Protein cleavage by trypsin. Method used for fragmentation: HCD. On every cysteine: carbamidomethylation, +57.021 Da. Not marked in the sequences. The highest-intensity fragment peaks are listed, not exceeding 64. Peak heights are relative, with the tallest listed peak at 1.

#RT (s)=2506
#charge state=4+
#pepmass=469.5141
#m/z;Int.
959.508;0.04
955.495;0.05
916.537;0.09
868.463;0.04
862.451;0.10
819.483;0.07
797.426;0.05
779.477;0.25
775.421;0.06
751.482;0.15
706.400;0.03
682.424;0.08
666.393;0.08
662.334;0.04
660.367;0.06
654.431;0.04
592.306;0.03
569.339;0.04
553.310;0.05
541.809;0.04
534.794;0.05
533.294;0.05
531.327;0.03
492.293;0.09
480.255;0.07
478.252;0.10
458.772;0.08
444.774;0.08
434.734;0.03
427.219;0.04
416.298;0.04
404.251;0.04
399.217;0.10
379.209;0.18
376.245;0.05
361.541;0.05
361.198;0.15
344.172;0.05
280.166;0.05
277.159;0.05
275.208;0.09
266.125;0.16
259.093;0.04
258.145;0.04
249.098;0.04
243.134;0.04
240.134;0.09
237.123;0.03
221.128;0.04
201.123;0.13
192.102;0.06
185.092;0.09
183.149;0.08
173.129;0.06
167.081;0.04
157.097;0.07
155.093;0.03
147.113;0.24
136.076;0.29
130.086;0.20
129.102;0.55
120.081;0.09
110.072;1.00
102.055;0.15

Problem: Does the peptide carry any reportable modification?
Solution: No, nothing to report.

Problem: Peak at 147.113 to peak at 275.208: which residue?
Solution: Delta = 128.095; match: lysine (K) (residue mass 128.095).

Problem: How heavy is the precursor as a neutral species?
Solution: Mass (neutral) 1874.027 Da, computed as (m/z − 1.00728) × 4.

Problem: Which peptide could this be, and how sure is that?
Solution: PLARDLLHPSLEEEKK
Reliability: 99%

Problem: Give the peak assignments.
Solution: y1 (147.11); y2 (275.21); y3 (404.25); y4 (533.29); y5 (662.33); y6 (775.42); y7 (862.45); y8 (959.51); y8^2 (480.26); y13^2 (797.43); b5 (553.31); b5^2 (277.16); b6 (666.39); b7 (779.48); b8 (916.54); b8^2 (458.77); y1-H2O (129.10); y1-NH3 (130.09); y4-H2O^2 (258.15); y6-H2O^2 (379.21); b10-H2O^2 (541.81); a2 (183.15); a7 (751.48); internal PS-CO (157.10); internal PS-H2O (167.08); internal SL-CO (173.13); internal PS (185.09); internal SL (201.12); internal LE (243.13); internal EE (259.09); internal PSLE (427.22); E immonium (102.06); H immonium (110.07)
Likely also present: HQLLEADISAHEDRLK [z=4] - b2 (266.13); y3 (416.30); b4 (492.29); y4 (531.33); y5 (660.37); y7 (868.46); y8 (955.50)